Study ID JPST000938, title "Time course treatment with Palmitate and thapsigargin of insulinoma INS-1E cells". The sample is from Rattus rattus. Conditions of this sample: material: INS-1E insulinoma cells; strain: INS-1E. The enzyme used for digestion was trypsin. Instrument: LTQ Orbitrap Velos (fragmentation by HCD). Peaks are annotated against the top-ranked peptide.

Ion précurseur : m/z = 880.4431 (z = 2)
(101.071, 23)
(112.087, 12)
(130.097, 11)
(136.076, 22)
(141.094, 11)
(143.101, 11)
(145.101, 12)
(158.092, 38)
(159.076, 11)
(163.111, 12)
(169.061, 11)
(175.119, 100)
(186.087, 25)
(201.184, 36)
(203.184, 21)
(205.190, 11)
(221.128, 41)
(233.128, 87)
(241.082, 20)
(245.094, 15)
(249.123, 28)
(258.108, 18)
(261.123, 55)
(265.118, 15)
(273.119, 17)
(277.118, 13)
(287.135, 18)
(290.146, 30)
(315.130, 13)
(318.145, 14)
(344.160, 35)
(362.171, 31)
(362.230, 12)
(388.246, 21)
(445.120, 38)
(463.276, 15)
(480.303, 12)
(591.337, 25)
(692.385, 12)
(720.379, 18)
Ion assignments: y1 at 175.119; y2 at 290.146; b2 at 463.276; b3 at 591.337; b4 at 720.379; y1-NH3 at 158.092; y2-NH3 at 273.119; a4 at 692.385; internal-GQE at 315.130; internal-PYT-H2O at 344.160; internal-PYT at 362.171; imm(Q) at 101.071; imm(R-NH3) at 112.087; imm(Y) at 136.076
Candidates:
- (itraq8)-TGQEIPYTFEDR: very likely, 90%
Molecular formula: C71[13C]7H118N19[15N]O26
Theoretical neutral mass: 1758.8731 Da
Precursor error: -0.8 ppm
Explained intensity: 40%
Bonds covered: 5 of 11
From protein: Serine hydroxymethyltransferase (Shmt2, A6HQW0)
Observed mass: 1758.872 Da
Residues the ladder does not order: T1-G2, I5-E10